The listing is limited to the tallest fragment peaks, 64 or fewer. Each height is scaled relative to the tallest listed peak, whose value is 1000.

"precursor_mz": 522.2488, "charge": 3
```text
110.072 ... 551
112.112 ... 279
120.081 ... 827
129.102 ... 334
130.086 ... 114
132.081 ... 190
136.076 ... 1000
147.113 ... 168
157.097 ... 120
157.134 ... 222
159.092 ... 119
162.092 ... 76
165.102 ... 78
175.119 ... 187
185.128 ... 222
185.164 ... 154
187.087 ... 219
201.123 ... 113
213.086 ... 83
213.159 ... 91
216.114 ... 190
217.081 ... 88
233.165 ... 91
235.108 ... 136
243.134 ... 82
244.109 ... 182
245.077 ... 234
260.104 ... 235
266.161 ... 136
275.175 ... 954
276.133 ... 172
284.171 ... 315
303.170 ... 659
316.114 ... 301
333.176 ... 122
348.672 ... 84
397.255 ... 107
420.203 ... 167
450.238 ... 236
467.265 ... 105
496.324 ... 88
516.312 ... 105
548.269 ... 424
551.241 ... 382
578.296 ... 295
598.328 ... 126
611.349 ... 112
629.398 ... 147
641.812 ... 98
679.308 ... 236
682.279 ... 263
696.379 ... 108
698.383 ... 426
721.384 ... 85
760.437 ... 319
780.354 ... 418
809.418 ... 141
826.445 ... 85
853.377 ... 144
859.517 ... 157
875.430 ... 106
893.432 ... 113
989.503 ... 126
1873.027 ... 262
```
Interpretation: GWDEALLTMSQGEK (99%)
Chemical formula: C67H105N17O24S
Precursor error: +0.4 ppm
Share of listed intensity explained: 18%
Backbone bonds with an ion: 7 of 13
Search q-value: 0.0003
Protein match: peptidylprolyl isomerase (NEMVEDRAFT_v1g129106, A7SRS8)
Residues: 175-188
Taxon: Nematostella vectensis
Observed mass: 1563.725 Da
Order not fixed by the main ion series: G1-W2, D3-L6, S10-Q11, G12-E13
Fragment ions:
mz,ion
129.102,y1-H2O+
130.086,y1-NH3+
147.113,y1+
159.092,immonium W
216.114,a2+
244.109,b2+
333.176,y3+
548.269,y5+
679.308,y6+
780.354,y7+
875.430,y8-H2O+
893.432,y8+
989.503,y9-NH3+

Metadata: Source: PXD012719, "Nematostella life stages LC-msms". The sample derives from Nematostella vectensis. Protease: trypsin. These spectra were measured on Q Exactive. Processing: isotope clusters collapsed and converted to charge 1; other peaks left as measured.